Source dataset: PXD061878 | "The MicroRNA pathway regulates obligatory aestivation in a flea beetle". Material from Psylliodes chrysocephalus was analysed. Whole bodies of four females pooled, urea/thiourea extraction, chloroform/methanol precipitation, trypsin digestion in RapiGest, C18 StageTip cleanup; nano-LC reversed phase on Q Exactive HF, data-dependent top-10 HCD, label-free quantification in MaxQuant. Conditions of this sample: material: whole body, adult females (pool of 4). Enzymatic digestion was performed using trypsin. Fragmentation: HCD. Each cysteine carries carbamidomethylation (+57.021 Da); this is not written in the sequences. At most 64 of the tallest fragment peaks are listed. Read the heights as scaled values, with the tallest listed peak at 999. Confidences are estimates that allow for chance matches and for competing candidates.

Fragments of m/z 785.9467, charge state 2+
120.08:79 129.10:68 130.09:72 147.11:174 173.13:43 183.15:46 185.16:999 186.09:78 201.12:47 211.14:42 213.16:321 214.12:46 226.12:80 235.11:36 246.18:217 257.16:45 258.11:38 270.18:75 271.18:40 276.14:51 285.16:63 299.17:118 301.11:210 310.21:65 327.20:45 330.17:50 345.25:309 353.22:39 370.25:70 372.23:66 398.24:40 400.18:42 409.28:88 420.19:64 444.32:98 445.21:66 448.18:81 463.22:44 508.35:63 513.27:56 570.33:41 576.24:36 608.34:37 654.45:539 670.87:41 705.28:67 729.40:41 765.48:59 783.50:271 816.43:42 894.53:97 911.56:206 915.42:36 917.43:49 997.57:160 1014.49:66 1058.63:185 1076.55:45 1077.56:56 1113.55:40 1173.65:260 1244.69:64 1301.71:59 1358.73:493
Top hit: LVGGADFQEPLVVVK
Confidence: high
Theoretical neutral mass: 1569.8766 Da
Explained intensity: 80%
From protein: PDZ domain-containing protein (PSYICH_LOCUS8393, A0A9P0D251)
Measured neutral mass: 1569.879 Da
Residues the ladder does not order: none
Fragment assignments: 120.08 -> Imm-F, 129.10 -> y1-H2O, 130.09 -> y1-NH3, 147.11 -> y1, 183.15 -> internal PL-CO, 185.16 -> a2, 186.09 -> internal GGA, 211.14 -> internal PL, 213.16 -> b2, 214.12 -> internal VGG, 246.18 -> y2, 258.11 -> internal QE, 270.18 -> b3, 276.14 -> internal FQ, 285.16 -> internal VGGA, 301.11 -> internal GGAD, 310.21 -> internal PLV, 327.20 -> b4, 345.25 -> y3, 370.25 -> a5, 398.24 -> b5, 409.28 -> internal PLVV, 444.32 -> y4, 508.35 -> internal PLVVV, 513.27 -> b6, 654.45 -> y6, 670.87 -> y13-H2O²⁺, 729.40 -> y14²⁺, 765.48 -> y7-H2O, 783.50 -> y7, 894.53 -> y8-NH3, 911.56 -> y8, 917.43 -> b9, 1014.49 -> b10, 1058.63 -> y9, 1173.65 -> y10, 1244.69 -> y11, 1301.71 -> y12, 1358.73 -> y13